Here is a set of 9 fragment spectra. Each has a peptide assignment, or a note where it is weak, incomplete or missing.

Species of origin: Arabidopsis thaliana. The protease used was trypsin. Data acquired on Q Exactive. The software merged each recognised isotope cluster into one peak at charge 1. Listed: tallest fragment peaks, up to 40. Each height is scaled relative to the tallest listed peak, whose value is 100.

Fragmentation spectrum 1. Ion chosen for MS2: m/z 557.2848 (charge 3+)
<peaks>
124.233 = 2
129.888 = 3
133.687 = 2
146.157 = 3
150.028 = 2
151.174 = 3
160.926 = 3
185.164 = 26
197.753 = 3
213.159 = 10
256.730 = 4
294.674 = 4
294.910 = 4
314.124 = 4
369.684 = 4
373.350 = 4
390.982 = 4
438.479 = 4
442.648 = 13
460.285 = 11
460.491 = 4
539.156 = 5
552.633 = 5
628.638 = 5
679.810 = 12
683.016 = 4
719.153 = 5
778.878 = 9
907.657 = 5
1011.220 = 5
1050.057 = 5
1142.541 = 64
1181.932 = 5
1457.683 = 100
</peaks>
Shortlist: no reliable match

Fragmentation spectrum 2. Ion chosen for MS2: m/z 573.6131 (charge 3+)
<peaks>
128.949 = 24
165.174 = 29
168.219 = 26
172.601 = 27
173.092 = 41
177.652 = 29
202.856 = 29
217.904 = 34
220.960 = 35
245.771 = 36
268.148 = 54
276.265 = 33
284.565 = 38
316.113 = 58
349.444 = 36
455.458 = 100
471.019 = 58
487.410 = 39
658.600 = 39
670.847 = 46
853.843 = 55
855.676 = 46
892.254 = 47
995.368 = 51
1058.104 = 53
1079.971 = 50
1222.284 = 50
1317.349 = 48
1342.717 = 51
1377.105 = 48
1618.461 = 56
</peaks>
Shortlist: not identified

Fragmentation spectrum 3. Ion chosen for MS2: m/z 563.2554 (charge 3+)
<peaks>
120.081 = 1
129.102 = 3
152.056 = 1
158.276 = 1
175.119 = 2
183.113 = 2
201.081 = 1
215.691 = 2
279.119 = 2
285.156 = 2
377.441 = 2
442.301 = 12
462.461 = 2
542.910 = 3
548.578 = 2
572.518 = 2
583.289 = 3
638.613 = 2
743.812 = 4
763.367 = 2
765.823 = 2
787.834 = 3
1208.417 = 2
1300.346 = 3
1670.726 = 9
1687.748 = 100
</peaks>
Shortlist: unknown

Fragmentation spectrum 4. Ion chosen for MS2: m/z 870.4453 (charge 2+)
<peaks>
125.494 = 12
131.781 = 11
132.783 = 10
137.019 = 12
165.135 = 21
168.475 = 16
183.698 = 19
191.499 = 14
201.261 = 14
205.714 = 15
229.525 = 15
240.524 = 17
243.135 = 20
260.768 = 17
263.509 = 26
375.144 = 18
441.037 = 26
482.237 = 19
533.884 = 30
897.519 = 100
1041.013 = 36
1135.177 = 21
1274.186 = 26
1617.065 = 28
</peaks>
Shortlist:
1) ELLNEEDPQLVIDGR (prob. 45%)
2) none of these (prob. 55%)
Interpreted peaks:
897.519	y8
243.135	b2 +EL

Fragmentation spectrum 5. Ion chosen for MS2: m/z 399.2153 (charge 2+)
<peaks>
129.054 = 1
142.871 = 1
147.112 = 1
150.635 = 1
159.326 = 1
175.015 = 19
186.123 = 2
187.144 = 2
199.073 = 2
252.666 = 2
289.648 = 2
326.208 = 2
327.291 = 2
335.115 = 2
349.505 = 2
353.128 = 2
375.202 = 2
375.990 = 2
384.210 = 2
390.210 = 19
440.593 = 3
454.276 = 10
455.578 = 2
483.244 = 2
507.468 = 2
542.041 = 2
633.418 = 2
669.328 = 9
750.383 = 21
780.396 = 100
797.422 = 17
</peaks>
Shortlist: unknown

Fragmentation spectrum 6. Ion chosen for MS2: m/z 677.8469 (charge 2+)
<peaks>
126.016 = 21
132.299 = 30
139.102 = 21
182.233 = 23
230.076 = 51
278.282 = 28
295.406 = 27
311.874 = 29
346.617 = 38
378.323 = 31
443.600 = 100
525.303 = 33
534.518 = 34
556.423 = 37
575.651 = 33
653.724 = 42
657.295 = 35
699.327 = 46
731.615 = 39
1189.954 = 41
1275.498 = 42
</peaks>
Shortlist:
1) NDISLLYSSGASK (prob. 60%)
2) none of these (prob. 40%)
Interpreted peaks:
699.327	y7
230.076	b2 +ND

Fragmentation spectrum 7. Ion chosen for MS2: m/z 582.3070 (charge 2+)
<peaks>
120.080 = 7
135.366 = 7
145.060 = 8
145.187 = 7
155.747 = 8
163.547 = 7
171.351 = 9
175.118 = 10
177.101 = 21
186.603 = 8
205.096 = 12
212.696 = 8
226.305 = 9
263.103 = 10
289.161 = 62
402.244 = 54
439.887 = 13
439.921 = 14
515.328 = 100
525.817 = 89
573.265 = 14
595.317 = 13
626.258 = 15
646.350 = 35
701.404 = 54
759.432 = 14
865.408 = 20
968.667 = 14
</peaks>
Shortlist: no confident match

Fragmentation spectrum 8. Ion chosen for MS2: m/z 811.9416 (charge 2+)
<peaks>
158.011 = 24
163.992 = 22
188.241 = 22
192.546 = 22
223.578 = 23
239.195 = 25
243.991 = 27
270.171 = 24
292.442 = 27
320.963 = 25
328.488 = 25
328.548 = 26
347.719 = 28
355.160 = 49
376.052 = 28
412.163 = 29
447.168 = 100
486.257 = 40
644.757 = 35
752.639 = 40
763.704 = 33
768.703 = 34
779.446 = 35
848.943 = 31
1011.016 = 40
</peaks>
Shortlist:
1) (ac)-ASTALSSAIVGTSFIR (prob. 45%)
2) none of these (prob. 55%)
Interpreted peaks:
779.446	y7
486.257	b5
355.160	b4-H2O

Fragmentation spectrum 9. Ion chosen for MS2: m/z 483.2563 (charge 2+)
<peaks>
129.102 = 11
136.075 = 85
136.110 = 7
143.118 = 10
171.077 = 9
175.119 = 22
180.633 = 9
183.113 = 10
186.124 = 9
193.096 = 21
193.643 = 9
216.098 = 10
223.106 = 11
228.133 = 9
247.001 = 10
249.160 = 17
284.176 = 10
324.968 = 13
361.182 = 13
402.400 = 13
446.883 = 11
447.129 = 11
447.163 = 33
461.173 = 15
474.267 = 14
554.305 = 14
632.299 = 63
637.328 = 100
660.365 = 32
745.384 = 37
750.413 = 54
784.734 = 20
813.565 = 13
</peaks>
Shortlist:
1) NTLYLEGR (prob. 90%)
Cleavages seen: 5 of 7
Interpreted peaks:
175.119	y1 +R
361.182	y3 +EG
474.267	y4 +L
637.328	y5 +Y
750.413	y6 +L
216.098	b2 +NT
136.075	immonium Y